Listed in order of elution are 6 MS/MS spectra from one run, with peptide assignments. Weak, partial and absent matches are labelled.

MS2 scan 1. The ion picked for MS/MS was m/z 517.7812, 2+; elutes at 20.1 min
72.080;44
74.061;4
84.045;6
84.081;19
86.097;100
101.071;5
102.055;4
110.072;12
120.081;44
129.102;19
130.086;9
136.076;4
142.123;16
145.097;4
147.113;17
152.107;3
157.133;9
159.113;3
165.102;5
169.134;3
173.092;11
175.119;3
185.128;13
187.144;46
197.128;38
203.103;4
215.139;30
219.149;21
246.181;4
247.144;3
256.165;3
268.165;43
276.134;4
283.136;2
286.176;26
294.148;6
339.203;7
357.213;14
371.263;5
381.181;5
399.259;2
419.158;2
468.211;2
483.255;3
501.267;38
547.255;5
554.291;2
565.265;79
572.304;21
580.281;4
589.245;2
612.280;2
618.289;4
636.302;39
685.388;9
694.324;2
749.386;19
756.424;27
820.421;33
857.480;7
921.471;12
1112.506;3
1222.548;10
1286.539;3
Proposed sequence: ITALAPSSM[Oxidation]K
Match confidence: 99%
Annotated peaks:
m/z 74.061: immonium T
m/z 84.081: immonium K-NH3
m/z 86.097: immonium L/I
m/z 129.102: y1-H2O
m/z 130.086: y1-NH3
m/z 145.097: TA-CO internal
m/z 147.113: y1
m/z 157.133: AL-CO internal
m/z 173.092: TA internal
m/z 185.128: AL internal
m/z 187.144: a2
m/z 197.128: b2-H2O
m/z 215.139: b2
m/z 256.165: ALA internal
m/z 268.165: b3-H2O
m/z 283.136: y5^2+
m/z 286.176: b3
m/z 294.148: y2
m/z 357.213: TALA internal
m/z 371.263: a4
m/z 381.181: y3
m/z 399.259: b4
m/z 419.158: PSSM[Oxidation] internal
m/z 468.211: y4
m/z 501.267: y5-CH4SO
m/z 547.255: y5-H2O
m/z 565.265: y5
m/z 572.304: y6-CH4SO
m/z 618.289: y6-H2O
m/z 636.302: y6
m/z 685.388: y7-CH4SO
m/z 749.386: y7
m/z 756.424: y8-CH4SO
m/z 820.421: y8
m/z 921.471: y9

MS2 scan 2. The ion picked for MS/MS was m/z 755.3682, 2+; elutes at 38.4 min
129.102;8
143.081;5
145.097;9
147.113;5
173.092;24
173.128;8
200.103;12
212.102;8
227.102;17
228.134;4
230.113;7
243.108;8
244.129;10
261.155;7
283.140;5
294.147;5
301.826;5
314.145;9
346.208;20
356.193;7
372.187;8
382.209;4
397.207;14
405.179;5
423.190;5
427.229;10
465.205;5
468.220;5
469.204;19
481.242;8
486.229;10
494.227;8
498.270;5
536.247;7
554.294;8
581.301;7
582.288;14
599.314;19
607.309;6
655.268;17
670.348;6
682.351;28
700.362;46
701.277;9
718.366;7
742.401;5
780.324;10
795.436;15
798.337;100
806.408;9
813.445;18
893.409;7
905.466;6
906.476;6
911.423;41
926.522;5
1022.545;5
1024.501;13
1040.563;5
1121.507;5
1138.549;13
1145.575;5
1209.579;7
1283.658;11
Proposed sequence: TAAQNIIPSS[Phospho]TGAAK
Match confidence: 45%
Alternatives: TAAQNIIPS[Phospho]STGAAK (30%); TAAQNIIPSST[Phospho]GAAK (20%)
Same sequence; the site is what is uncertain.
Annotated peaks, taking the likeliest candidate:
m/z 129.102: y1-H2O
m/z 143.081: AA internal
m/z 145.097: a2
m/z 147.113: y1
m/z 173.092: b2
m/z 200.103: AQ internal
m/z 212.102: TGA-H2O internal
m/z 228.134: NI internal
m/z 230.113: TGA internal
m/z 243.108: QN internal
m/z 244.129: b3
m/z 314.145: AQN internal
m/z 346.208: y4
m/z 356.193: QNI internal
m/z 372.187: b4
m/z 427.229: AQNI internal
m/z 468.220: b5-H2O
m/z 469.204: b5-NH3
m/z 486.229: b5
m/z 581.301: b6-H2O
m/z 582.288: b6-NH3
m/z 599.314: b6
m/z 700.362: y8-H3PO4
m/z 780.324: y8-H2O
m/z 798.337: y8
m/z 813.445: y9-H3PO4
m/z 893.409: y9-H2O
m/z 911.423: y9
m/z 926.522: y10-H3PO4
m/z 1024.501: y10
m/z 1040.563: y11-H3PO4
m/z 1138.549: y11

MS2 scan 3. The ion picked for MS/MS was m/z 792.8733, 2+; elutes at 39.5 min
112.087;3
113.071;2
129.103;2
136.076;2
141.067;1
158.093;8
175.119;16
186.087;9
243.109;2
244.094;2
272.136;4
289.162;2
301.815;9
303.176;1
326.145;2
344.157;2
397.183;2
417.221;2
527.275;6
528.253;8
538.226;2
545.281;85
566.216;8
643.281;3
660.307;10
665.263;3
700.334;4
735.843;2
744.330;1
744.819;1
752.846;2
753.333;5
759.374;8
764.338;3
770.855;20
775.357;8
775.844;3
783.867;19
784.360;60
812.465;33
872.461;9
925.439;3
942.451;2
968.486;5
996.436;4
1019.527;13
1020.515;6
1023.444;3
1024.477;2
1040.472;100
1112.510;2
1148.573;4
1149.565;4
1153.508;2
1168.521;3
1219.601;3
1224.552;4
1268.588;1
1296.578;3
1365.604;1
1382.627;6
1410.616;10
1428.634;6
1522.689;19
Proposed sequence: NAGTAEFLVDQQNR plus a sodium ion in place of a proton (+21.982 Da), site not determined
Match confidence: 90%
Annotated peaks:
m/z 112.087: immonium R-NH3
m/z 158.093: a2
m/z 175.119: y1
m/z 186.087: b2
m/z 243.109: b3
m/z 244.094: DQ internal
m/z 272.136: y2-NH3
m/z 289.162: y2
m/z 326.145: b4-H2O
m/z 344.157: b4
m/z 397.183: b5-H2O
m/z 417.221: y3
m/z 528.253: y4-NH3
m/z 538.226: a6
m/z 545.281: y4
m/z 566.216: b6
m/z 643.281: y5-NH3
m/z 660.307: y5
m/z 700.334: y12^2+
m/z 759.374: y6
m/z 783.867: precursor-H2O^2+
m/z 784.360: precursor-NH3^2+
m/z 872.461: y7
m/z 925.439: b9
m/z 1019.527: y8
m/z 1023.444: b10-NH3
m/z 1040.472: b10
m/z 1168.521: b11
m/z 1224.552: y10-NH3
m/z 1268.588: a12
m/z 1296.578: b12
m/z 1382.627: y12-NH3
m/z 1410.616: b13

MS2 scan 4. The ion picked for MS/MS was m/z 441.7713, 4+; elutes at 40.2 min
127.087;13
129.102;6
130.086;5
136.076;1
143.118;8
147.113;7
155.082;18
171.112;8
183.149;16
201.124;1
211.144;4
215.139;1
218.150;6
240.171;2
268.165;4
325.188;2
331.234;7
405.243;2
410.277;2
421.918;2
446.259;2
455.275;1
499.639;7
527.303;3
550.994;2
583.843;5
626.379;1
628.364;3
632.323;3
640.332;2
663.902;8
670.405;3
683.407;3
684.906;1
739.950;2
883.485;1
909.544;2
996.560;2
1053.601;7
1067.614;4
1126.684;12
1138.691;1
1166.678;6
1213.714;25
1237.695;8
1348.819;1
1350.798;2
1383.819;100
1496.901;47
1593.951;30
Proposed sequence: IGPLGLSPKK[Trimethyl]VGEDIAK
Match confidence: 45%
Alternatives: IGPLGLSPK[Trimethyl]KVGEDIAK (45%)
Same sequence; the site is what is uncertain.
Annotated peaks, taking the likeliest candidate:
m/z 127.087: GP-CO internal
m/z 129.102: y1-H2O
m/z 130.086: y1-NH3
m/z 143.118: a2
m/z 147.113: y1
m/z 155.082: GP internal
m/z 171.112: b2
m/z 183.149: PL-CO internal
m/z 201.124: y2-NH3
m/z 211.144: PL internal
m/z 218.150: y2
m/z 240.171: a3
m/z 268.165: b3
m/z 325.188: GPLG internal
m/z 331.234: y3
m/z 405.243: y11^3+
m/z 446.259: y4
m/z 499.639: y14^3+
m/z 550.994: y16^3+
m/z 632.323: y6
m/z 663.902: y12^2+
m/z 683.407: y13-H2O^2+
m/z 739.950: y14-H2O^2+
m/z 1126.684: y10
m/z 1213.714: y11
m/z 1383.819: y13
m/z 1496.901: y14
m/z 1593.951: y15

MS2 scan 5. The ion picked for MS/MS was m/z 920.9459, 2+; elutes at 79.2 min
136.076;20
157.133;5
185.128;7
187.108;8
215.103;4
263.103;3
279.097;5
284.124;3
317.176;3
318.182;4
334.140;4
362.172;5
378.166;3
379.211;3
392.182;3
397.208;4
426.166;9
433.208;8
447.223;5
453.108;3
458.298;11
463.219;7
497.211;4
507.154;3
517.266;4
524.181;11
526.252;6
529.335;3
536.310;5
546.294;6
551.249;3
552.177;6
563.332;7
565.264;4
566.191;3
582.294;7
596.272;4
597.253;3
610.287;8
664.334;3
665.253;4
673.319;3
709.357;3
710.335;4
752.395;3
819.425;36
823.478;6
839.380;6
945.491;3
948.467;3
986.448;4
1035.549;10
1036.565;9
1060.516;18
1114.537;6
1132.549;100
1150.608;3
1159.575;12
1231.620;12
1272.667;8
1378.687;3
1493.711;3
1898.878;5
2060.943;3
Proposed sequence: ALYDFVPSEPGELEFK
Match confidence: 90%
Annotated peaks:
m/z 136.076: immonium Y
m/z 157.133: a2
m/z 185.128: b2
m/z 263.103: DF internal
m/z 279.097: YD internal
m/z 284.124: EPG internal
m/z 362.172: DFV internal
m/z 392.182: LYD internal
m/z 397.208: PGEL internal
m/z 426.166: YDF internal
m/z 463.219: b4
m/z 526.252: PGELE internal
m/z 536.310: y4
m/z 582.294: a5
m/z 597.253: PSEPGE internal
m/z 610.287: b5
m/z 673.319: PGELEF internal
m/z 709.357: b6
m/z 819.425: y7
m/z 948.467: y8
m/z 1114.537: y10-H2O
m/z 1132.549: y10
m/z 1231.620: y11
m/z 1378.687: y12
m/z 1493.711: y13

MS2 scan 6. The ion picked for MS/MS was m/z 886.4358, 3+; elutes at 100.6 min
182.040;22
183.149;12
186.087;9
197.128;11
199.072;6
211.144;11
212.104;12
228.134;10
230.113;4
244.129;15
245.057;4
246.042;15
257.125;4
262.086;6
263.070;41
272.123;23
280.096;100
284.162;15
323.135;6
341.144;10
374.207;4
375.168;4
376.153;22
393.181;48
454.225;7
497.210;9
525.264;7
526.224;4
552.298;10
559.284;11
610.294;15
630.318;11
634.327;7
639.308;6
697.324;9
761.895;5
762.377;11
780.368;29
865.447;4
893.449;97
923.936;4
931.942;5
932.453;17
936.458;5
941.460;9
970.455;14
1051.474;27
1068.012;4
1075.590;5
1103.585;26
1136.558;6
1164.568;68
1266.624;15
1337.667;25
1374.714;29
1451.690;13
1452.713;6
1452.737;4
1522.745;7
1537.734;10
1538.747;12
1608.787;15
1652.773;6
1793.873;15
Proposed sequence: DGVPVSPFHDIPLYANAEQTILNM[Oxidation]
Match confidence: 90%
Annotated peaks:
m/z 183.149: IP-CO internal
m/z 186.087: AN internal
m/z 197.128: VP internal
m/z 211.144: IP internal
m/z 212.104: QT-H2O internal
m/z 228.134: LN internal
m/z 230.113: QT internal
m/z 244.129: a3
m/z 257.125: ANA internal
m/z 262.086: y2-H2O
m/z 263.070: y2-NH3
m/z 272.123: b3
m/z 280.096: y2
m/z 284.162: PVS internal
m/z 374.207: PLY internal
m/z 375.168: y3-H2O
m/z 376.153: y3-NH3
m/z 393.181: y3
m/z 497.210: PFHD internal
m/z 559.284: PLYAN internal
m/z 610.294: PFHDI internal
m/z 634.327: b7-H2O
m/z 936.458: b9
m/z 1051.474: b10
m/z 1068.012: b20-NH3^2+
m/z 1136.558: y20-NH3^2+
m/z 1164.568: b11
m/z 1374.714: b13
m/z 1608.787: b15
m/z 1793.873: b17

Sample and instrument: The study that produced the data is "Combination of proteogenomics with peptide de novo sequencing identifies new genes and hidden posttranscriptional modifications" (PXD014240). This one is from Sordaria macrospora. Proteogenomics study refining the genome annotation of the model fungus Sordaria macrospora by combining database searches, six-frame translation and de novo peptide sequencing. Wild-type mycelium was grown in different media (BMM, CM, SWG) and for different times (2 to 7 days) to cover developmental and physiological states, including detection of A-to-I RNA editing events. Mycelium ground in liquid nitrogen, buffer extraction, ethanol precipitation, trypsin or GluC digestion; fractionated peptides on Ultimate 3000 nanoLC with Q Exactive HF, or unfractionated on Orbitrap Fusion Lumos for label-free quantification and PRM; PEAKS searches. The sample: strain: R19027 (wild type); genotype: wild type; genome: PRJNA391581; material: mycelium; time: 7 days; medium: BMM liquid medium; method: trypsin digestion, pH 8. Protease used: trypsin.